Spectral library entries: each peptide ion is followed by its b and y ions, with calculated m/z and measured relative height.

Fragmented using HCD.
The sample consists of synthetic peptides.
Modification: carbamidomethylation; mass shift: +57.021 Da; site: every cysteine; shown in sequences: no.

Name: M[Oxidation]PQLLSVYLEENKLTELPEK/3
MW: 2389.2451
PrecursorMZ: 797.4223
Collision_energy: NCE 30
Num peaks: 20
147.113 374 y1
245.095 154 b2
373.154 268 b3
373.208 999 y3
486.238 107 b4
486.292 198 y4
599.322 161 b5
665.348 195 y11(2+)
716.383 305 y6
721.891 162 y12(2+)
803.422 427 y13(2+)
829.467 371 y7
852.956 187 y14(2+)
896.472 832 y15(2+)
948.486 175 b8
953.014 574 y16(2+)
1009.556 432 y17(2+)
1071.604 156 y9
1073.586 174 y18(2+)
1329.690 209 y11

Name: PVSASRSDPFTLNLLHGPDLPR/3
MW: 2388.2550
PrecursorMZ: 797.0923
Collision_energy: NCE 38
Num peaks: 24
175.119 406 y1
197.128 303 b2
272.172 340 y2
385.256 736 y3
396.212 390 y7(2+)
400.698 137 b8(2+)
449.225 89 b9(2+)
522.759 87 b10(2+)
573.283 342 b11(2+)
597.336 347 y5
598.331 188 b6
654.357 999 y6
686.846 166 b13(2+)
743.388 129 b14(2+)
791.416 982 y7
800.390 640 b8
904.500 320 y8
1017.584 128 y9
1044.511 187 b10
1097.074 150 y20(2+)
1131.627 136 y10
1372.686 154 b13
1485.770 125 b14
1598.854 104 b15

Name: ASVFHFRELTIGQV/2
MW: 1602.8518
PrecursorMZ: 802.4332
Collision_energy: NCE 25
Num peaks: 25
246.145 111 y2
258.145 77 b3
303.166 276 y3
416.250 110 y4
517.298 148 y5
542.272 149 b5
544.288 67 b9(2+)
594.812 568 b10(2+)
600.330 239 y10(2+)
630.382 42 y6
651.354 533 b11(2+)
673.864 180 y11(2+)
679.864 268 b12(2+)
689.341 88 b6
723.399 74 y12(2+)
743.894 999 b13(2+)
915.526 137 y8
974.484 77 b8
1062.594 218 y9
1087.568 294 b9
1188.616 180 b10
1199.653 187 y10
1301.700 298 b11
1346.722 71 y11
1358.722 162 b12

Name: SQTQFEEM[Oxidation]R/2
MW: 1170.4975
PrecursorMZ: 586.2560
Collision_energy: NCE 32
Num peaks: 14
175.119 97 y1
216.098 999 b2
317.146 176 b3
322.154 128 y2
364.158 13 y5(2+)
428.187 50 y6(2+)
451.197 176 y3
478.711 43 y7(2+)
580.240 336 y4
592.273 23 b5
721.315 4 b6
727.308 721 y5
855.367 313 y6
956.414 735 y7

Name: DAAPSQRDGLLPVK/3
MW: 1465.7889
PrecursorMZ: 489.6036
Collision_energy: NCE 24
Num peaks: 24
147.113 20 y1
172.121 1 y3(2+)
187.071 409 b2
228.663 1 y4(2+)
246.181 2 y2
258.108 112 b3
343.234 51 y3
355.161 1 b4
449.279 3 y8(2+)
456.318 6 y4
506.246 1 b10(2+)
513.309 8 y9(2+)
556.825 55 y10(2+)
562.788 1 b11(2+)
569.402 1 y5
605.351 999 y11(2+)
611.315 1 b12(2+)
626.424 8 y6
640.870 330 y12(2+)
676.388 6 y13(2+)
741.451 1 y7
1011.485 1 b10
1112.642 1 y10
1124.569 1 b11